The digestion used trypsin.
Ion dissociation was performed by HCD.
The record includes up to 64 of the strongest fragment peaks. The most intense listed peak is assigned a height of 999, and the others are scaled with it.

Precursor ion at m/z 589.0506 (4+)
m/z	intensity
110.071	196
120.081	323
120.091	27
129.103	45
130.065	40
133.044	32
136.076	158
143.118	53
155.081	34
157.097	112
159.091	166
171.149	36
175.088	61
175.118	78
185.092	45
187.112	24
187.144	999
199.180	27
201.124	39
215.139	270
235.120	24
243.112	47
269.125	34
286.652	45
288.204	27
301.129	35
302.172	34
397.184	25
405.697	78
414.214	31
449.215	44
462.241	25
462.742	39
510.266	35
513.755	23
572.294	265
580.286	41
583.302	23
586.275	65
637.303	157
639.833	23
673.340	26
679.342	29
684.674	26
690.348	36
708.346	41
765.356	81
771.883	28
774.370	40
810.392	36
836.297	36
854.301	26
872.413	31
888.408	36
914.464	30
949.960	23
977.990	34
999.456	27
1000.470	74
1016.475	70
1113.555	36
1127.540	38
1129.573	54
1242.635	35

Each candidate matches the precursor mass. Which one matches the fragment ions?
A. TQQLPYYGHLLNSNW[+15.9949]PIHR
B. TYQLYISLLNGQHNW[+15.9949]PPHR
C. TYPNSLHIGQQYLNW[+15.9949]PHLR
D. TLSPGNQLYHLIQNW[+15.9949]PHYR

D, which is TLSPGNQLYHLIQNW[+15.9949]PHYR. How many b and y ions does each candidate match? 1 for A, 2 for B, 3 for C and 14 for D.

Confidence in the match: high, 90%
Peak annotations:
a2	187.144
b2	215.139
y4	572.294
imm. H	110.071
imm. W	159.091
imm. Y	136.076
int. SP-CO	157.097
y1	175.118
y7	1016.475
y8	1129.573
y4^2	286.652
int. SP	185.092
y5	774.370
int. LS	201.124
y10^2	690.348
y6	888.408
y9	1242.635
int. YH	301.129
int. PGNQL	510.266
int. PGN	269.125
int. PG	155.081
b3	302.172
y15^2	977.990
int. LYH	414.214
y11^2	771.883
y7-NH3	999.456
y16^3	684.674
int. PGNQ	397.184
int. PH	235.120